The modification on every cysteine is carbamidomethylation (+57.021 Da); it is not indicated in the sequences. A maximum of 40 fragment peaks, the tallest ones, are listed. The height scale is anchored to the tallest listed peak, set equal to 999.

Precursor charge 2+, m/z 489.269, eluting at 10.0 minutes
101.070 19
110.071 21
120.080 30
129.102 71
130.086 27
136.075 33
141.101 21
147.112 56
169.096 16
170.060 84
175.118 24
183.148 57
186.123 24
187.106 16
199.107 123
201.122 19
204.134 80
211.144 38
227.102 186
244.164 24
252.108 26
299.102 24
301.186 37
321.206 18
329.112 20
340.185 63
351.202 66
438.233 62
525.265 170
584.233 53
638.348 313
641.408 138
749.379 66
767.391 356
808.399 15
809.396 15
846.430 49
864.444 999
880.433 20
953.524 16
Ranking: {"LPELSSFGK": "confident"}
Monoisotopic mass: 976.5229 Da
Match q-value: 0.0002
Observed mass: 976.523 Da
Assignments: {"y1": 147.112, "y2": 204.134, "y3": 351.202, "y4": 438.233, "y5": 525.265, "y6": 638.348, "y7": 767.391, "y8": 864.444, "b2": 211.144, "b3": 340.185, "y1-H2O": 129.102, "y1-NH3": 130.086, "y2-H2O": 186.123, "y2-NH3": 187.106, "y7-H2O": 749.379, "y8-H2O": 846.430, "a2": 183.148, "internal-PE-CO": 199.107, "internal-LS": 201.122, "internal-PE": 227.102, "imm(F)": 120.080}

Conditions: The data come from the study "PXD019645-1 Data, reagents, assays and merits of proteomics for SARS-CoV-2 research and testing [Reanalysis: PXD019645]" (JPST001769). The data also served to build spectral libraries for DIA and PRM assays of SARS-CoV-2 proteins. The proteins underwent trypsin digestion. Spectra from Orbitrap Fusion Lumos.